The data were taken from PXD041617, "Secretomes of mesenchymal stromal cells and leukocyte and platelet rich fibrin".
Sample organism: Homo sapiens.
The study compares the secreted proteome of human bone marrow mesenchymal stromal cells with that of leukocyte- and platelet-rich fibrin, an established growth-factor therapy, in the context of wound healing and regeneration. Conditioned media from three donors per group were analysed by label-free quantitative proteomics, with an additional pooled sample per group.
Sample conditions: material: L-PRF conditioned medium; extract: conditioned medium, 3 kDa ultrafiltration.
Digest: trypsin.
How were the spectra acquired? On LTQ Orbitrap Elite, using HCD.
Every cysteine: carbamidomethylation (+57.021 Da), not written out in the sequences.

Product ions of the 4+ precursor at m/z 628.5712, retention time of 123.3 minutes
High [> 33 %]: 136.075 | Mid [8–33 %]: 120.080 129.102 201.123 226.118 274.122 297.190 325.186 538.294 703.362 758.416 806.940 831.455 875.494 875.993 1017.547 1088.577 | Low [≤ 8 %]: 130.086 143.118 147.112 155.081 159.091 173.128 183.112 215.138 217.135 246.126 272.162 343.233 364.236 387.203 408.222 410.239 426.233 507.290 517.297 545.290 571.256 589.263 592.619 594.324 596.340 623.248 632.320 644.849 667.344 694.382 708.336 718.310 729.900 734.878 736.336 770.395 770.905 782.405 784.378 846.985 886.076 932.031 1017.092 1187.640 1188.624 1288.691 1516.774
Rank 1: CLISDFYPGAVTVAWKADSSPVK [very strong, 99%]
Modifications: only the fixed ones | Intensity explained: 76% | Backbone bonds with an ion: 18 of 22 | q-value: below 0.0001 | Neutral mass: 2510.256 Da | Cleavage: one end was not made by the enzyme | Order not fixed by the main ion series: C1-L2, S4-D5, P21-V22
Peak identities:
mz,ion
136.08,immonium Y
806.94,y16++
538.29,y16+++
129.10,y1-H2O
226.12,internal PGA
1088.58,y10
120.08,immonium F
1017.55,y9
201.12,internal IS
703.36,y7
758.42,y15++
325.19,internal PGAV
831.46,y8
274.12,b2
246.13,a2
155.08,internal PG
147.11,y1
517.30,y5
1288.69,y12
736.34,b6
387.20,b3
589.26,b5
343.23,y3
694.38,y13++
426.23,internal PGAVT
1187.64,y11
159.09,immonium W
729.90,y14++
644.85,y12++
183.11,internal IS-H2O
594.32,y11++
708.34,a6
130.09,y1-NH3
632.32,y6
571.26,b5-H2O
173.13,internal IS-CO
272.16,internal AVT